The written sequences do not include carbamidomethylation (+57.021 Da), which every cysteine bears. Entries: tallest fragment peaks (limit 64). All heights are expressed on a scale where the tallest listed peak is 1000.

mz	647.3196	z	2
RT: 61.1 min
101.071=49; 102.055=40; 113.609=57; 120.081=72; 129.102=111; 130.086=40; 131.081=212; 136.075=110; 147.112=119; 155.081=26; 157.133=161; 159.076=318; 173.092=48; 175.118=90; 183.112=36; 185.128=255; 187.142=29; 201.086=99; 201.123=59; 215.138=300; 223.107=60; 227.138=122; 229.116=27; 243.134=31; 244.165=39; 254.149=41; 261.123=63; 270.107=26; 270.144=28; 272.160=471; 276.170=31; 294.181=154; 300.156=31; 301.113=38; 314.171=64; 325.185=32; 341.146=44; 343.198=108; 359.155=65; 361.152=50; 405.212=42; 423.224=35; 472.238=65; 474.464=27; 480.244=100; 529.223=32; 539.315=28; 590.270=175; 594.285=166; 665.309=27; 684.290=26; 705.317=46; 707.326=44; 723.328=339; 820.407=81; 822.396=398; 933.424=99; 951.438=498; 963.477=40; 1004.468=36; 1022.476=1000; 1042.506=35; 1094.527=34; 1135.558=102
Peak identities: imm. E at 102.06; imm. F at 120.08; y_1-18 at 129.10; y_1-17 at 130.09; a_2 at 131.08; y_1 at 147.11; int. AI-28 at 157.13; b_2 at 159.08; int. AE-28 at 173.09; int. AI at 185.13; int. AE at 201.09; int. EV-28 at 201.12; int. EV at 229.12; a_3 at 244.17; b_3-18 at 254.15; b_3 at 272.16; y_2-18 at 276.17; y_2 at 294.18; int. AEV at 300.16; int. ENG at 301.11; int. IAE at 314.17; b_4-18 at 325.19; b_4 at 343.20; y_3-18 at 405.21; y_3 at 423.22; b_5 at 472.24; y_4 at 480.24; y_5 at 594.29; y_6-18 at 705.32; y_6 at 723.33; y_7 at 822.40; y_8-18 at 933.42; y_8 at 951.44; y_9-18 at 1004.47; y_9 at 1022.48; y_10 at 1135.56
Likeliest peptide: SAIAEVENGEFK [0.99]
Formula: C56H88N14O21; Backbone bonds with an ion: 10 of 11; Protein match: GST C-terminal domain-containing protein (AXG93_369s1470, A0A176VTV8); Protein positions: 56-67; Taxon: Marchantia polymorpha

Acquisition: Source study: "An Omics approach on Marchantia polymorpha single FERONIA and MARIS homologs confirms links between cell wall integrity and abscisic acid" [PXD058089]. The sample was prepared from Marchantia polymorpha. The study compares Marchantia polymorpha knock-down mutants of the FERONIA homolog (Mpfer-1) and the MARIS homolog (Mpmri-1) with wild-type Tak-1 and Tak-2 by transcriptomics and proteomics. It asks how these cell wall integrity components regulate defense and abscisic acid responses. Recorded for this sample: run type: fraction series; material: thallus with rhizoids; pooled conditions: Tak-1, Tak-2, Mpfer-1, Mpmri-1; extract: strong cation exchange fractionation; fraction: SCX fraction 6. Peptides were produced with trypsin as the protease. Recorded with HCD fragmentation (instrument: Q Exactive Plus).